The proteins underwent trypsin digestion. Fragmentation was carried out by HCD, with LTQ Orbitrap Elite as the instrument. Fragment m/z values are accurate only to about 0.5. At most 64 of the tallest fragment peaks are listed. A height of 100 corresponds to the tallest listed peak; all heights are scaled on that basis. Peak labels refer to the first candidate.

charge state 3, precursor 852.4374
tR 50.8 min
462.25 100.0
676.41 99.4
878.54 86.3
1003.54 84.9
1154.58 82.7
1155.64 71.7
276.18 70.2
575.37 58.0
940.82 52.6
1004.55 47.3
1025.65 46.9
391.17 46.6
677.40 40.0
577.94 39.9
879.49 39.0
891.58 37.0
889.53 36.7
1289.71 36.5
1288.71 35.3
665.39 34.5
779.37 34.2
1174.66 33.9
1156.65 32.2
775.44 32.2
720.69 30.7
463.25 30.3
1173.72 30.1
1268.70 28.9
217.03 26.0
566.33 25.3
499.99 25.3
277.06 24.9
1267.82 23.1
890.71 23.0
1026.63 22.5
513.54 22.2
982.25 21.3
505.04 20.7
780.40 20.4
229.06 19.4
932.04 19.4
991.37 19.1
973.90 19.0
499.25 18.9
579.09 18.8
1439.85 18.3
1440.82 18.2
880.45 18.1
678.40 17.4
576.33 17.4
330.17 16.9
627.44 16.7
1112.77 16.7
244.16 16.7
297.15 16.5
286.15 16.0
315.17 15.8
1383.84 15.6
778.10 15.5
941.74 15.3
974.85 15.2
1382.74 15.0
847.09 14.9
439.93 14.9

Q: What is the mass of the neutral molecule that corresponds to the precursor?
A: Evaluating 3 × (m/z − 1.00728) gives 2554.290 Da.

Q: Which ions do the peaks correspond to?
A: b2 at 217.03; y2 at 276.18; b3 at 330.17; y3 at 391.17; b8^2 at 439.93; y4 at 462.25; y4 iso1 at 463.25; b9^2 at 513.54; b5 at 566.33; y5 at 575.37; y5 iso1 at 576.33; b10^2 at 577.94; b6 at 665.39; y6 at 676.41; y6 iso1 at 677.40; b13^2 at 720.69; y7 at 775.44; b7 at 779.37; b7 iso1 at 780.40; b8 at 878.54; b8 iso1 at 879.49; y8 at 889.53; y8 iso1 at 890.71; b17^2 at 940.82; b18-H2O^2 at 982.25; b18^2 at 991.37; y9 at 1003.54; y9 iso1 at 1004.55; b9 at 1025.65; b9 iso1 at 1026.63; b10 at 1154.58; b10 iso1 at 1155.64; y11 at 1173.72; b11 at 1267.82; y12 at 1288.71; b12 at 1382.74; b13 at 1439.85; b13 iso1 at 1440.82

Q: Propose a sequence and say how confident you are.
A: SEIVHVNVFEIDGLNNVTIADKE
Confidence in the match: 99%
Not ruled out: none found